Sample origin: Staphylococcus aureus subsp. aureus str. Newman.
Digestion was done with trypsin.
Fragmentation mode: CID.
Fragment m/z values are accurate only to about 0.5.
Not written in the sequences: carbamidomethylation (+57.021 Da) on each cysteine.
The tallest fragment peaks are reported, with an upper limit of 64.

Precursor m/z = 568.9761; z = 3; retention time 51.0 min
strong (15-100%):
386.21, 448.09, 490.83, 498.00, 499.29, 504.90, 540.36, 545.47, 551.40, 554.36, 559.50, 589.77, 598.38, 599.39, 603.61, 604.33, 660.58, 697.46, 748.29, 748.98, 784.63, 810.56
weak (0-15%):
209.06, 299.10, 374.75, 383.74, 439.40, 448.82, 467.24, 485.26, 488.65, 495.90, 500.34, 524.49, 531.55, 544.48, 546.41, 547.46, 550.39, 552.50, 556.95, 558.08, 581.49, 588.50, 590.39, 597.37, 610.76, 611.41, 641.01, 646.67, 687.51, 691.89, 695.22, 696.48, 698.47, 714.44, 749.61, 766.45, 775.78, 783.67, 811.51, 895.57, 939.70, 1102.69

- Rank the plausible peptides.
  1. HANSGK(+8.01)YEIVVLSNR(+10.01) (very high, 99%)

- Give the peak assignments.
  209.06: b_2
299.10: y_2
374.75: b_7-H2O²⁺
383.74: b_7²⁺
386.21: y_3
448.09: b_8²⁺
467.24: b_5
495.90: b_9-H2O²⁺
499.29: y_4
500.34: y_4+i
504.90: b_9²⁺
545.47: b_10-H2O²⁺
554.36: b_10²⁺
598.38: y_5
599.39: y_5+i
603.61: b_11²⁺
660.58: b_12²⁺
691.89: y_12²⁺
697.46: y_6
698.47: y_6+i
748.98: y_13²⁺
766.45: b_7
784.63: y_14²⁺
810.56: y_7
811.51: y_7+i
895.57: b_8
939.70: y_8
1102.69: y_9

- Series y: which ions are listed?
  y2, y3, y4, y5, y6, y7, y8, y9, y12, y13 and y14.